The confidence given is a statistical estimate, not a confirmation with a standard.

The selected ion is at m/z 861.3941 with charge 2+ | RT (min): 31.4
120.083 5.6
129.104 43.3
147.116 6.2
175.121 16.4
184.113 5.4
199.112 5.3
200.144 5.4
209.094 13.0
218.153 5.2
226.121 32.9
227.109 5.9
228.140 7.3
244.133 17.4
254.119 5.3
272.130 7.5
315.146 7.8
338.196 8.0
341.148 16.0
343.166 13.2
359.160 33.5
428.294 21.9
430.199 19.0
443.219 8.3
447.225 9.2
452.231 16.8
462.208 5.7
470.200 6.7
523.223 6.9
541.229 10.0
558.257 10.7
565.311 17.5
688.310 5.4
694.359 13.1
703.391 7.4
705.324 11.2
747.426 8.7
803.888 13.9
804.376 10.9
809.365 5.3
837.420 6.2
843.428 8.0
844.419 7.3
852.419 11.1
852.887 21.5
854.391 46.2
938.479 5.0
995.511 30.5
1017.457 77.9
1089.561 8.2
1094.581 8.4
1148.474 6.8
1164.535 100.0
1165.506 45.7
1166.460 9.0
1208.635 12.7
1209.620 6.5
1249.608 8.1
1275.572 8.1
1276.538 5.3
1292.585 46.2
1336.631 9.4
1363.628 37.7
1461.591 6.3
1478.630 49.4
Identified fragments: y8 at 1164.535, y7 at 1017.457, y9 at 1292.585, y6 at 854.391, y10 at 1363.628, b3 at 359.160, b2-H2O at 226.121, precursor-NH3^2 at 852.887, b4 at 430.199, y4 at 565.311, b2 at 244.133, y3 at 452.231, y1 at 175.121, b3-H2O at 341.148, y5 at 694.359, b6 at 705.324, b5 at 558.257, b5-NH3 at 541.229, y9-NH3 at 1275.572, b2-NH3 at 227.109, Imm-F at 120.083, b6-NH3 at 688.310
Peptide: DKDAQFYC[+57.0215]ELNYR
Match confidence: 0.99
Modifications: carbamidomethylation on C8
Elemental formula: C75H108N20O25S
Monoisotopic mass: 1720.7515 Da
Matched intensity: 54%
Backbone bonds with an ion: 10 of 12
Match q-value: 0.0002
Protein match: Cell surface glycoprotein MUC18 (MCAM, P43121)
Position in protein: 216-228
Observed mass: 1720.774 Da
Cleavage: one end was not made by the enzyme
Order taken from the database: D1-K2, N11-Y12

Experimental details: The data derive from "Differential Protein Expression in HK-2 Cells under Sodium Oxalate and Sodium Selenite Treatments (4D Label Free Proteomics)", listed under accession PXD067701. The specimen is from Homo sapiens. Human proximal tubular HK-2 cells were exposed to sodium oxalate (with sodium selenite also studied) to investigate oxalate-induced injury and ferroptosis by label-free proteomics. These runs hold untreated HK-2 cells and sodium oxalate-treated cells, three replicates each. The sample: strain: HK-2; material: cells; treatment: sodium oxalate. The protein sample was treated with trypsin for digestion. How were the spectra acquired? On Q Exactive, using HCD.